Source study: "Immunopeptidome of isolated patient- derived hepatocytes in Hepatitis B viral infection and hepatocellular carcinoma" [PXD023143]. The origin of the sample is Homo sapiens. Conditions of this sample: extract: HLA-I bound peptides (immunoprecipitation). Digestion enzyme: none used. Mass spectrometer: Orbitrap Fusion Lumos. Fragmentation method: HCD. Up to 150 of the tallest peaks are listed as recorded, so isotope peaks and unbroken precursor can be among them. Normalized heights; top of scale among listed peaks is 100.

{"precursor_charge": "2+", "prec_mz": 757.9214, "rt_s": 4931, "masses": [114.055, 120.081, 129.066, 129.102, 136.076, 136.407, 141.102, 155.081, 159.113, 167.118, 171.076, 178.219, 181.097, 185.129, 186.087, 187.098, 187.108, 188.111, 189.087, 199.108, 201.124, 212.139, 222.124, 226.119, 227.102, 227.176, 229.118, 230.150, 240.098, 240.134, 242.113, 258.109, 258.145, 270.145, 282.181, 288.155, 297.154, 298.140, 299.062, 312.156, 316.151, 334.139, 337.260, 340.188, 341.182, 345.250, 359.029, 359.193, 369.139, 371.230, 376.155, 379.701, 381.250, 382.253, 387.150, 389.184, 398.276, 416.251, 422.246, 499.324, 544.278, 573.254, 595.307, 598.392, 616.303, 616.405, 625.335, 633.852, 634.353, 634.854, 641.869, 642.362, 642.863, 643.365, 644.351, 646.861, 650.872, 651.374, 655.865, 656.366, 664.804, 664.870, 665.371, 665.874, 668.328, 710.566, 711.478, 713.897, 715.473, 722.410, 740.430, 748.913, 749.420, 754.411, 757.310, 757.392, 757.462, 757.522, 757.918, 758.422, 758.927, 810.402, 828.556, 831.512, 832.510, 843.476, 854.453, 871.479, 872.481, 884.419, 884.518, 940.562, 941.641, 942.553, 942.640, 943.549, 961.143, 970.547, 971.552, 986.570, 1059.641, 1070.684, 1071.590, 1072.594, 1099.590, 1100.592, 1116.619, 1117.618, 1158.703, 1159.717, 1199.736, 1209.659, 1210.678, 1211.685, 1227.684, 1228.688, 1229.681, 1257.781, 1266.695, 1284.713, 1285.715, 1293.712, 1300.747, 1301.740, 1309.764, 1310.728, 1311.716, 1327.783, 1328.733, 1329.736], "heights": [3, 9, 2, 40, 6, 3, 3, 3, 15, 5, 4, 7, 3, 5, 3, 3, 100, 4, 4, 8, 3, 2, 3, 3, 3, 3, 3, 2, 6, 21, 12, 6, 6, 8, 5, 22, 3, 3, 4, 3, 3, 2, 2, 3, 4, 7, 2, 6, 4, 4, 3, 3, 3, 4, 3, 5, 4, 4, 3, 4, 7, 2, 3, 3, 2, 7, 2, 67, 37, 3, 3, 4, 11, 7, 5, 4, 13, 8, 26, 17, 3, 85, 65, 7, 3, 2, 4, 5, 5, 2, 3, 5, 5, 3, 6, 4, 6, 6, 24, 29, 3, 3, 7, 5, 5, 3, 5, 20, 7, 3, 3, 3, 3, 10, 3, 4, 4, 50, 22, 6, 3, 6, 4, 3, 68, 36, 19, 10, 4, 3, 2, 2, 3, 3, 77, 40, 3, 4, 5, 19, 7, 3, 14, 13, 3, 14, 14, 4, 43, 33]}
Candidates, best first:
1. [Acetyl]-AQFVRNLVEKTPA	firm, 99%
PTMs: acetylation on the N-terminus
Precursor mass error: +2.0 ppm
Cleavages seen: 10 of 12
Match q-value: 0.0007
Organism: Homo sapiens
Precursor neutral mass: 1513.828 Da
Matched peaks:
  114.055 b1
  120.081 imm F
  181.097 TP-H2O internal
  187.108 y2
  188.111 y2 isotope
  199.108 TP internal
  201.124 VE-CO internal
  212.139 KT-H2O internal
  229.118 VE internal
  230.150 KT internal
  240.134 EK-H2O internal
  242.113 b2
  258.145 EK internal
  270.145 y3-H2O
  288.155 y3
  341.182 EKT-H2O internal
  359.193 EKT internal
  379.701 b6++
  389.184 b3
  416.251 y4
  644.351 b5
  655.865 b11-H2O++
  656.366 b11-H2O++ isotope
  664.870 b11++
  665.371 b11++ isotope
  665.874 b11++ 2nd isotope
  748.913 precursor-H2O++
  749.420 precursor-H2O++ isotope
  757.918 precursor++
  758.422 precursor++ isotope
  758.927 precursor++ 2nd isotope
  854.453 b7-NH3
  871.479 b7
  872.481 b7 isotope
  942.553 a8
  943.549 a8 isotope
  970.547 b8
  971.552 b8 isotope
  1071.590 a9
  1072.594 a9 isotope
  1099.590 b9
  1100.592 b9 isotope
  1227.684 b10
  1228.688 b10 isotope
  1229.681 b10 2nd isotope
  1310.728 b11-H2O
  1328.733 b11
  1329.736 b11 isotope
Probable co-eluting peptide: SVEQEILVTGIKVV, charge 2, m/z 757.45; its peaks: b3 316.151, y3 345.250, b5 573.254, y6 616.405, y7 715.473, y8 828.556, y9 941.641, y10 1070.684, y12 1327.783